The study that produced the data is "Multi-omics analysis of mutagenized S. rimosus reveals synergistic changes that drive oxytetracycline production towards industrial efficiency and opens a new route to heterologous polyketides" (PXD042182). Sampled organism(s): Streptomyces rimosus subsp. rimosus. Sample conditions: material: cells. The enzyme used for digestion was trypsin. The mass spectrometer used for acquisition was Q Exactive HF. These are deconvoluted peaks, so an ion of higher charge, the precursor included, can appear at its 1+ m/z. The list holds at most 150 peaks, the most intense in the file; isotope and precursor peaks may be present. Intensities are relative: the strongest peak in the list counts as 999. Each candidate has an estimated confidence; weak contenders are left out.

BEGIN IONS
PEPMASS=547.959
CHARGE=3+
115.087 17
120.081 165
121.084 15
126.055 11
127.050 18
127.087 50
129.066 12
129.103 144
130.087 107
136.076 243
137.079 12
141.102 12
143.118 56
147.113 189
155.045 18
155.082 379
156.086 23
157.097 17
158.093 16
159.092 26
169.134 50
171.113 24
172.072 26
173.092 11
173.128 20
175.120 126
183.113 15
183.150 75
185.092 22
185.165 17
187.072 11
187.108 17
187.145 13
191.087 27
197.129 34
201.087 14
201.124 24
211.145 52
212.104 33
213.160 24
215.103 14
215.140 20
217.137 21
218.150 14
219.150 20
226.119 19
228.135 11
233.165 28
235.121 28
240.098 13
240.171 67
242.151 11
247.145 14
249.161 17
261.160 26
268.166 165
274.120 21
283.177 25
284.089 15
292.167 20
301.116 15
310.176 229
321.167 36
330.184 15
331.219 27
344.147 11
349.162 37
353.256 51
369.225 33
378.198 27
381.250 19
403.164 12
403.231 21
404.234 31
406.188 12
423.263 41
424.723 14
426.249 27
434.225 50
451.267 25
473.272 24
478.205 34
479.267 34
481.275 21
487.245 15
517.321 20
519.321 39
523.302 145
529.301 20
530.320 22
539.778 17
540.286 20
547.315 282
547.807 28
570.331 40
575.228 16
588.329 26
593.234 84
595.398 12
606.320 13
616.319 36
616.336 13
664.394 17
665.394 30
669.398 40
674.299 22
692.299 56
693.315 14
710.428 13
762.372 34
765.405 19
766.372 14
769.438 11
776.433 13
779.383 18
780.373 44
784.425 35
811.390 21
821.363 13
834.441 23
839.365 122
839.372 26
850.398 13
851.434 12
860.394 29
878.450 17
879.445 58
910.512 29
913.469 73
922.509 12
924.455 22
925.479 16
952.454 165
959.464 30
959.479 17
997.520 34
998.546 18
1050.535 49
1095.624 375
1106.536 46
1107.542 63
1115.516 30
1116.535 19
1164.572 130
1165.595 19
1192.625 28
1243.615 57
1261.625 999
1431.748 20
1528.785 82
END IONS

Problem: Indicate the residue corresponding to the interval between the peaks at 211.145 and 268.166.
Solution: Gap: 57.021 | Match: glycine (G) | Residue mass: 57.021

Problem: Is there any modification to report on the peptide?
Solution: No reportable modification.

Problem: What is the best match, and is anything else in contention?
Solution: LPGIPGGHEDVFLYK 0.99

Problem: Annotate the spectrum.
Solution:
y(11): 1261.63
int PG: 155.08
imm(Y): 136.08
y(2): 310.18
y(1): 147.11
b(3): 268.17
imm(F): 120.08
y(1)-H2O: 129.10
y(10): 1164.57
y(1)-NH3: 130.09
int PGGHED: 593.23
y(14): 1528.79
a(2): 183.15
y(7): 913.47
a(3): 240.17
y(9): 1107.54
y(11)-H2O: 1243.62
int GI-CO: 143.12
b(2): 211.15
a(4): 353.26
int PG-CO: 127.09
y(8): 1050.54
y(3): 423.26
y(5): 669.40
y(4): 570.33
int PGGH: 349.16
y(6): 784.43
int PGGHE: 478.21
int PGG: 212.10
int FL-CO: 233.17
int FL: 261.16
int GI: 171.11
int PG M+1: 156.09
int VF-CO: 219.15
y(2)-H2O: 292.17
b(4): 381.25
int DV-CO: 187.11
b(10)++: 487.25
imm(F) M+1: 121.08
int VF: 247.15
int DV: 215.10
imm(Y) M+1: 137.08
int EDV: 344.15

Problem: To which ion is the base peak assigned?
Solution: The m/z 1261.625 peak is y(11), meaning the last 11 residues (PGGHEDVFLYK), charge 1+.